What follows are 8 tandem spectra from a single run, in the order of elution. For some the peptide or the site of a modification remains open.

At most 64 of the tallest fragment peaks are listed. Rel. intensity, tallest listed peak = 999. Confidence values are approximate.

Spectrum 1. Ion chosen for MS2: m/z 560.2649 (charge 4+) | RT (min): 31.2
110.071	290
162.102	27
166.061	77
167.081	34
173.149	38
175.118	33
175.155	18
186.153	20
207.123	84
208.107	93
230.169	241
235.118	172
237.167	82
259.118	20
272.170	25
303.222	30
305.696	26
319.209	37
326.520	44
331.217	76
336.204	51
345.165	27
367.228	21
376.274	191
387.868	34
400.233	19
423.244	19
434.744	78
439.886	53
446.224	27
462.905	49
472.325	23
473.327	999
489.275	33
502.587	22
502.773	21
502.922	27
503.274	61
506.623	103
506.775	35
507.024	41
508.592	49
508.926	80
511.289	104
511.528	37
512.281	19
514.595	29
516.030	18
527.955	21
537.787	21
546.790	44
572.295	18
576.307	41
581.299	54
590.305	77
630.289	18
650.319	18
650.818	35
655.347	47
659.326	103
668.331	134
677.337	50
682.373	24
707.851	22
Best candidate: (+229.16)-TPSRQS(+79.97)HSSSS(+79.97)PHPK(+229.16)
Probability correct: 60%
Other contenders: (+229.16)-TPSRQS(+79.97)HSSS(+79.97)SPHPK(+229.16) (confidence 15%); (+229.16)-TPSRQS(+79.97)HSS(+79.97)SSPHPK(+229.16) (confidence 15%)
The fragments leave the site open.
Protein's organism: Homo sapiens
Observed mass: 2237.030 Da
Fragment matches, assuming the first:
376.274,y1
473.327,y2
237.167,y2^2+
305.696,y3^2+
331.217,b1
336.204,b4^2+
400.233,b5^2+
434.744,b6-98^2+
503.274,b7-98^2+
546.790,b8-98^2+
590.305,b9-98^2+
630.289,b9-18^2+
303.222,a1
207.123,internal PH-28
235.118,internal PH
110.071,Imm-H
230.169,whole tag

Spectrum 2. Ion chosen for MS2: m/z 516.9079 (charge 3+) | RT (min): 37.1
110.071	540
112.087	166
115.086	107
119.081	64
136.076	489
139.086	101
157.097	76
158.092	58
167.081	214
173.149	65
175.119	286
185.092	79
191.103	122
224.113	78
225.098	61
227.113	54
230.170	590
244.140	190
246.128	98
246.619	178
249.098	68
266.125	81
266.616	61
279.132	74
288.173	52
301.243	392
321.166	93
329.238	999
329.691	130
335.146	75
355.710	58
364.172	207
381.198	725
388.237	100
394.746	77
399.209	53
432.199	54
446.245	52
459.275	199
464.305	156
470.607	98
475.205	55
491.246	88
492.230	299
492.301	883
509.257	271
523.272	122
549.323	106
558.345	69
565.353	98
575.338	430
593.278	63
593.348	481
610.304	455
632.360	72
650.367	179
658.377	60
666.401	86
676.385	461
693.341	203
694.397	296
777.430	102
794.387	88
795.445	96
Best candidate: (+229.16)-VYTTM(+15.99)TQHS(+79.97)R
Probability correct: 99%
Formula: C59[13C]4H103N17[15N]O23PS
Mass error: +0.8 ppm
Protein's organism: Homo sapiens
Observed mass: 1547.702 Da
Fragment matches:
175.119,y1
329.238,b1
492.301,b2
593.348,b3
694.397,b4
158.092,y1-17
244.140,y2-98
381.198,y3-98
191.103,y3-98^2+
509.257,y4-98
610.304,y5-98
575.338,b3-18
676.385,b4-18
777.430,b5-64
301.243,a1
464.305,a2
565.353,a3
666.401,a4
266.125,internal QH
110.071,Imm-H
112.087,Imm-R-17
136.076,Imm-Y
230.170,whole tag

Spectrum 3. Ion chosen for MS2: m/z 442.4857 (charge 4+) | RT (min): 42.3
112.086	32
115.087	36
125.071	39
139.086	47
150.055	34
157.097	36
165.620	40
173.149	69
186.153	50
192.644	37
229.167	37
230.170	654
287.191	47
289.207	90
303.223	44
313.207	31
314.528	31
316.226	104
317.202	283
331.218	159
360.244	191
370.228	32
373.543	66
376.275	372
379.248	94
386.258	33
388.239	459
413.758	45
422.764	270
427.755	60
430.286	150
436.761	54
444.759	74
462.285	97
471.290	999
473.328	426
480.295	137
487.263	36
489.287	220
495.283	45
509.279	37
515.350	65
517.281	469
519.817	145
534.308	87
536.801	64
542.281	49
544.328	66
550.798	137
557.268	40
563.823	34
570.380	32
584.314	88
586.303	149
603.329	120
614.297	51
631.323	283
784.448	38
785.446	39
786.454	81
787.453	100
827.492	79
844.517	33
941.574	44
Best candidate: (+229.16)-SAENPPSGS(+79.97)VRK(+229.16)
Probability correct: 90%
Other contenders: (+229.16)-SAENPPS(+79.97)GSVRK(+229.16) (confidence 10%)
The fragments leave the site open.
Formula: C66[13C]8H126N19[15N]2O26P
Mass error: +0.4 ppm
Protein's organism: Homo sapiens
Observed mass: 1765.914 Da
Fragment matches, assuming the first:
376.275,y1
316.226,y3^2+
317.202,b1
388.239,b2
517.281,b3
631.323,b4
515.350,y2-17
379.248,y5-98^2+
844.517,y6-98
422.764,y6-98^2+
941.574,y7-98
471.290,y7-98^2+
519.817,y8-98^2+
370.228,b2-18
614.297,b4-17
289.207,a1
360.244,a2
489.287,a3
603.329,a4
112.086,Imm-R-17
230.170,whole tag

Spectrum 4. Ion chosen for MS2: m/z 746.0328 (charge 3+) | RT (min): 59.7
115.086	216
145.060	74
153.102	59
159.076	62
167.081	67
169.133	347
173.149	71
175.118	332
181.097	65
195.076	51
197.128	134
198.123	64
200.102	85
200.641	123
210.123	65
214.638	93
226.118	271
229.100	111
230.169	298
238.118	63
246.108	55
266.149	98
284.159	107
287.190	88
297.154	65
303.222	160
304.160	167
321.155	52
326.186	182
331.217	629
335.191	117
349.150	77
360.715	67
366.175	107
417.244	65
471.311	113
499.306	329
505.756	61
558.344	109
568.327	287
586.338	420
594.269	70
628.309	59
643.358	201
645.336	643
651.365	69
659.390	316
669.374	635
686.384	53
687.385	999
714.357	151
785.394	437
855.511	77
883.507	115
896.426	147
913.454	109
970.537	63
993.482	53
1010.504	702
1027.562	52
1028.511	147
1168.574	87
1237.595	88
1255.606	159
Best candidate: (+229.16)-TPASTPVSGTPQAS(+79.97)PMIER
Probability correct: 99%
Formula: C89[13C]4H156N24[15N]O34PS
Mass error: -2.0 ppm
Protein's organism: Homo sapiens
Observed mass: 2235.077 Da
Fragment matches:
175.118,y1
304.160,y2
417.244,y3
645.336,y5
331.217,b1
499.306,b3
586.338,b4
687.385,b5
883.507,b7
970.537,b8
1027.562,b9
628.309,y5-17
714.357,y6-98
785.394,y7-98
913.454,y8-98
1010.504,y9-98
505.756,y9-98^2+
1168.574,y11-98
1255.606,y12-98
568.327,b4-18
669.374,b5-18
303.222,a1
471.311,a3
558.344,a4
659.390,a5
855.511,a7
145.060,internal SG
159.076,internal AS
169.133,internal PV-28
197.128,internal PV
198.123,internal PQ-28
200.102,internal QA
226.118,internal PQ
229.100,internal PM
246.108,internal SGT
266.149,internal PVS-18
284.159,internal PVS
297.154,internal PQA
230.169,whole tag

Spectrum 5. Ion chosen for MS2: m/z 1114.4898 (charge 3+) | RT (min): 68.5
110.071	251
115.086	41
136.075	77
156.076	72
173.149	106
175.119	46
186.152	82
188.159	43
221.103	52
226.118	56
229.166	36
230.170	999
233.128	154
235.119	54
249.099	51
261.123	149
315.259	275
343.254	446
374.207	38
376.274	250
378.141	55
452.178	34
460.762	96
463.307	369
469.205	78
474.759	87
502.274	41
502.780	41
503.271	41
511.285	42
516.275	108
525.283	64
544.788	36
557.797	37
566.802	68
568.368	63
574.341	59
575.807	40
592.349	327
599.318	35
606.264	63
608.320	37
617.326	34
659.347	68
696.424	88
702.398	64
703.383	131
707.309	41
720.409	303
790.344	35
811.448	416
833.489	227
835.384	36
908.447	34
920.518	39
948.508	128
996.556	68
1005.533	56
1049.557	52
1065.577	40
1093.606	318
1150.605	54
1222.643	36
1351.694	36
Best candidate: (+229.16)-LPQQDHTTT(+79.97)TDS(+79.97)EM(+15.99)EEPYLQESK(+229.16)
Probability correct: 50%
Other contenders: (+229.16)-LPQQDHTTT(+79.97)T(+79.97)DSEM(+15.99)EEPYLQESK(+229.16) (confidence 30%); (+229.16)-LPQQDHTTTT(+79.97)DS(+79.97)EM(+15.99)EEPYLQESK(+229.16) (confidence 10%)
The fragments leave the site open.
Protein's organism: Homo sapiens
Observed mass: 3340.448 Da
Fragment matches, assuming the first:
376.274,y1
463.307,y2
592.349,y3
720.409,y4
833.489,y5
996.556,y6
1093.606,y7
1222.643,y8
1351.694,y9
343.254,b1
568.368,b3
696.424,b4
811.448,b5
948.508,b6
474.759,b6^2+
1049.557,b7
525.283,b7^2+
1150.605,b8
575.807,b8^2+
574.341,y3-18
702.398,y4-18
703.383,y4-17
516.275,b7-18^2+
566.802,b8-18^2+
617.326,b9-98^2+
315.259,a1
920.518,a6
226.118,internal PQ
233.128,internal PY-28
261.123,internal PY
374.207,internal PYL
469.205,internal PQQD
606.264,internal PQQDH
707.309,internal PQQDHT
110.071,Imm-H
136.075,Imm-Y
230.170,whole tag

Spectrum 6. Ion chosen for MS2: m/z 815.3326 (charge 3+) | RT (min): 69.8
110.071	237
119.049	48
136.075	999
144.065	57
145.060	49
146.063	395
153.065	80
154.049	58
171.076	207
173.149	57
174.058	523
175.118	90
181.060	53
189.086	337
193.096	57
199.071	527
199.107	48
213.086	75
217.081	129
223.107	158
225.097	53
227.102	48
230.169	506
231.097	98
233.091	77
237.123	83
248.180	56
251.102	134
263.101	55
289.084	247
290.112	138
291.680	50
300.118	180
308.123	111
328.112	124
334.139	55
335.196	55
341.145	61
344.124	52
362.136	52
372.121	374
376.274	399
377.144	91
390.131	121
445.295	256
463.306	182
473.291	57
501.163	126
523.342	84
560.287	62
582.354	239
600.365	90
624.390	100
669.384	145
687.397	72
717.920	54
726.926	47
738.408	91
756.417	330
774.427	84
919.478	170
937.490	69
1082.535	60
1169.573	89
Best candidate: (+42.01)-MDTESTYSGYSYYSS(+79.97)HSK(+229.16)
Probability correct: 45%
Other contenders: (+42.01)-MDTESTYSGYS(+79.97)YYSSHSK(+229.16) (confidence 25%); (+42.01)-MDTESTYSGYSYYS(+79.97)SHSK(+229.16) (confidence 10%); (+42.01)-MDTESTYSGYSYYSSHS(+79.97)K(+229.16) (confidence 5%)
The fragments leave the site open.
Protein's organism: Homo sapiens
Observed mass: 2442.976 Da
Fragment matches, assuming the first:
376.274,y1
463.306,y2
600.365,y3
174.058,b1
289.084,b2
390.131,b3
445.295,y2-18
582.354,y3-18
291.680,y3-18^2+
669.384,y4-98
335.196,y4-98^2+
756.417,y5-98
919.478,y6-98
1082.535,y7-98
1169.573,y8-98
372.121,b3-18
501.163,b4-18
146.063,a1
362.136,a3
145.060,internal SG
171.076,internal ST-18
189.086,internal ST
199.071,internal DT-18
213.086,internal TE-18
217.081,internal DT
223.107,internal YS-28
225.097,internal HS
231.097,internal TE
233.091,internal YS-18
251.102,internal YS
290.112,internal YSG-18
308.123,internal YSG
110.071,Imm-H
136.075,Imm-Y
230.169,whole tag

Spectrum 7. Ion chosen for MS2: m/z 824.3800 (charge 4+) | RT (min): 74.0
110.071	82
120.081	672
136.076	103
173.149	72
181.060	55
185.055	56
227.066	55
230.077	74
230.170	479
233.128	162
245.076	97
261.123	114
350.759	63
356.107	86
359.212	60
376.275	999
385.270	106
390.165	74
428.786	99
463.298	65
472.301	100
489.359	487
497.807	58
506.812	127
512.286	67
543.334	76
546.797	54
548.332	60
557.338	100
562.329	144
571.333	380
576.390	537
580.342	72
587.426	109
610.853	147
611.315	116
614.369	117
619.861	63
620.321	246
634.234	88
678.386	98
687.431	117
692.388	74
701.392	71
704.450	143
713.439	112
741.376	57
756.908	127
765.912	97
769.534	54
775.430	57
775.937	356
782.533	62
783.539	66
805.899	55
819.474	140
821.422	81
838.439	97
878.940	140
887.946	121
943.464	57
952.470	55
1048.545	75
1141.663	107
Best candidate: (+229.16)-K(+229.16)LS(+79.97)SSS(+79.97)EPYEEDEFNDDQSIK(+229.16)
Probability correct: 45%
Other contenders: (+229.16)-K(+229.16)LS(+79.97)SS(+79.97)SEPYEEDEFNDDQSIK(+229.16) (confidence 35%); (+229.16)-K(+229.16)LS(+79.97)SSSEPY(+79.97)EEDEFNDDQSIK(+229.16) (confidence 10%)
The fragments leave the site open.
Protein's organism: Homo sapiens
Observed mass: 3293.491 Da
Fragment matches, assuming the first:
376.275,y1
489.359,y2
576.390,y3
704.450,y4
819.474,y5
1048.545,y7
587.426,b1
350.759,b2^2+
769.534,b3-98
385.270,b3-98^2+
428.786,b4-98^2+
472.301,b5-98^2+
512.286,b5-18^2+
620.321,b7-98^2+
227.066,internal ED-18
230.077,internal ND
233.128,internal PY-28
245.076,internal ED
261.123,internal PY
390.165,internal EPY
634.234,internal PYEED
120.081,Imm-F
136.076,Imm-Y
230.170,whole tag

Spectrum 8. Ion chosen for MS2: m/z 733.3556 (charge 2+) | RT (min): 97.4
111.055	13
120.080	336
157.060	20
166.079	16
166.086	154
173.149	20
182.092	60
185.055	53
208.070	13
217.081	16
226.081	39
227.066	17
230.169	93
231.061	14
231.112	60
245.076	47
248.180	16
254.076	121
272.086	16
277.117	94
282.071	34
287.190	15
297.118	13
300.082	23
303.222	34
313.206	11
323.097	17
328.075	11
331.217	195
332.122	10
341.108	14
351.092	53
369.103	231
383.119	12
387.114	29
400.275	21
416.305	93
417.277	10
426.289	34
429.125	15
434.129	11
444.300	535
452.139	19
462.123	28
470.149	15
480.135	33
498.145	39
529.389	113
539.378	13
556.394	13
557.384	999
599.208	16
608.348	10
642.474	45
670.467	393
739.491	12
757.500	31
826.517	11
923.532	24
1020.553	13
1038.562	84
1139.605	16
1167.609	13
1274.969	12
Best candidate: no reliable match
Observed mass: 1464.697 Da

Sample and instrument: The sample originates from Homo sapiens. The sample: material: biliary tract cancer cells; strain: KKU-100; time: 15 min; extract: Fe(III)-IMAC phosphopeptide enrichment. Cleaved with trypsin. MS used: Q Exactive.